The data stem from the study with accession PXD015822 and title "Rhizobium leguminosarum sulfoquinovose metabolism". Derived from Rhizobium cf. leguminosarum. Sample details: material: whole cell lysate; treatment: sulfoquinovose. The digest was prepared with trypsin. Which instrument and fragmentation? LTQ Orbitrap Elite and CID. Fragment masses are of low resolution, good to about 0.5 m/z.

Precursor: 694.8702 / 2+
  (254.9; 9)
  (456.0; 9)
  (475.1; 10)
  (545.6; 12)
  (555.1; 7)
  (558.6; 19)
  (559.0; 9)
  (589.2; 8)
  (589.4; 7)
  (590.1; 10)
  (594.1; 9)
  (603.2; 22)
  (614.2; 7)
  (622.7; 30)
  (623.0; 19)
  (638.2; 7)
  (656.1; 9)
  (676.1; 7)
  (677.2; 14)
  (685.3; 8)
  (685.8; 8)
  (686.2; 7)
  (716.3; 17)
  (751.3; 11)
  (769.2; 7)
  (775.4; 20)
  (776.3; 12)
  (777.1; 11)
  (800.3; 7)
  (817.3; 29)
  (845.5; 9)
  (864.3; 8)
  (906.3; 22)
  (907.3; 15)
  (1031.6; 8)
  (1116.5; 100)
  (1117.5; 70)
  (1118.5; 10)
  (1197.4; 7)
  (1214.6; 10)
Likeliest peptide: GSKPIMWSVVER, confident, 99%
Monoisotopic mass: 1387.7282 Da | Explained intensity: 55% | Bonds covered: 6 of 11 | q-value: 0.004
Labelled peaks:
- 254.9: b3-H2O
- 558.6: y9 2+
- 589.2: y5
- 614.2: b6
- 622.7: y10 2+
- 685.8: precursor-H2O 2+
- 775.4: y6
- 776.3: y6 M+1
- 800.3: b7
- 906.3: y7
- 907.3: y7 M+1
- 1116.5: y9
- 1117.5: y9 M+1
- 1197.4: b11-NH3
- 1214.6: b11